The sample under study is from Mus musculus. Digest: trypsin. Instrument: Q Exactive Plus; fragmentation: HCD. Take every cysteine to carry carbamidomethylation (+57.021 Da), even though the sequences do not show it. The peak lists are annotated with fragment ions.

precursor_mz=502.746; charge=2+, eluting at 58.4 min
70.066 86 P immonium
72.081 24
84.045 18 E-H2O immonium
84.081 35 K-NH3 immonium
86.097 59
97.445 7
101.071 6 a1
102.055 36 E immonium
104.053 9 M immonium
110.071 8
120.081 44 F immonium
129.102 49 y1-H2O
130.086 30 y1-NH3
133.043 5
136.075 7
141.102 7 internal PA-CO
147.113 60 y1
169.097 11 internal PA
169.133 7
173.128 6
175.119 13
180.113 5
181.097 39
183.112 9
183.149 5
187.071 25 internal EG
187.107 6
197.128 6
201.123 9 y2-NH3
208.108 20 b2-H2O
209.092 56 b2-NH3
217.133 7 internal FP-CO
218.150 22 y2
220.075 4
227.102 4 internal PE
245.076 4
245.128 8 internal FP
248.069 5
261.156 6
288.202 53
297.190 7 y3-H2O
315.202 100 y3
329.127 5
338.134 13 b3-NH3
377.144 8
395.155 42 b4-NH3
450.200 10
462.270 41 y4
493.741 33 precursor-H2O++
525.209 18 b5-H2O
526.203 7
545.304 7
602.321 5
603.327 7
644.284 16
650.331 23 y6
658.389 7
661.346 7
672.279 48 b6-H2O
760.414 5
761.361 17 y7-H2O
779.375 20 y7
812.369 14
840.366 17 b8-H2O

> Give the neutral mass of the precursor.
With 1.00728 as the proton mass, (m/z − 1.00728) × 2 = 1003.477 Da.

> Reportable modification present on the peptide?
No, none.

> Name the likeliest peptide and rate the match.
1. QPEGMFPAK (confident, 99%)

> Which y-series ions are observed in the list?
y1, y2, y3, y4, y6 and y7.

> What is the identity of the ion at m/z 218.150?
The peak at m/z 218.150 comes from y2, that is, the last 2 residues (AK), charge 1+.

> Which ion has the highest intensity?
The ion observed at m/z 315.202 is y3. It represents the last 3 residues (PAK), charge 1+.

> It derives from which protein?
G protein-regulated inducer of neurite outgrowth 1 (Gprin1, Q3UNH4), residues 334 to 342.